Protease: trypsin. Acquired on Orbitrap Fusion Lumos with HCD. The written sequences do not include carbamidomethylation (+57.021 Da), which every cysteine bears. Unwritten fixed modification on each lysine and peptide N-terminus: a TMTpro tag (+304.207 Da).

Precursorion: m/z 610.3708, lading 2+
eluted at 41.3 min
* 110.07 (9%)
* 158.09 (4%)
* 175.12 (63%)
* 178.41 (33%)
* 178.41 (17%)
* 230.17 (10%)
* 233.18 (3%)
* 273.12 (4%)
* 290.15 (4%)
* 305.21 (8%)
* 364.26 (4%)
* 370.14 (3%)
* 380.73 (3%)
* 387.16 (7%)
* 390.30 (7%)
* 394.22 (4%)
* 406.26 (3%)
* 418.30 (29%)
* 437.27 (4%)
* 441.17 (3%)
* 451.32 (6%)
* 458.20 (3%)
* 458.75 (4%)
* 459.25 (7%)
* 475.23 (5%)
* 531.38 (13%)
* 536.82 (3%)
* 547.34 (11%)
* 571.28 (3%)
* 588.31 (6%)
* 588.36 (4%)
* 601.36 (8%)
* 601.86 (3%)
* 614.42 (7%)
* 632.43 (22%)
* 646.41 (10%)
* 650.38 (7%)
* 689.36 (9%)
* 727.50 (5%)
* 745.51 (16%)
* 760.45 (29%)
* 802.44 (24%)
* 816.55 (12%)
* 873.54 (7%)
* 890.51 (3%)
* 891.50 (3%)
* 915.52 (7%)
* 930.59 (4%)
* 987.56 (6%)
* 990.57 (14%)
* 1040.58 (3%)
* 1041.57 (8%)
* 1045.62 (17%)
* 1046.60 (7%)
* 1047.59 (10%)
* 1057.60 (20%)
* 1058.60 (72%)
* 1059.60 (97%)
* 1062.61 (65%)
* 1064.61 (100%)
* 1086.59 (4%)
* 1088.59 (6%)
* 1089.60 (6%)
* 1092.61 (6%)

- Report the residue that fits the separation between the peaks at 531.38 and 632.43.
  The distance between the peaks is 101.05, which fits the residue mass of threonine (T), 101.05.

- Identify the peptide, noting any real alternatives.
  {"LLTLANDR": 0.99}

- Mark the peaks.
  158.09 is y1-NH3; 175.12 is y1; 273.12 is y2-NH3; 290.15 is y2; 305.21 is cleaved tag; 387.16 is y3-NH3; 390.30 is a1; 418.30 is b1; 458.20 is y4-NH3; 475.23 is y4; 531.38 is b2; 571.28 is y5-NH3; 588.31 is y5; 601.36 is p-H2O++; 601.86 is p-NH3++; 614.42 is b3-H2O; 632.43 is b3; 689.36 is y6; 727.50 is b4-H2O; 745.51 is b4; 802.44 is y7; 816.55 is b5; 930.59 is b6; 1045.62 is b7

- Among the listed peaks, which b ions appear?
  b1, b2, b3, b4, b5, b6 and b7.

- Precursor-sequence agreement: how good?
  That is an error of +1.1 ppm, since the calculated m/z is 610.3701.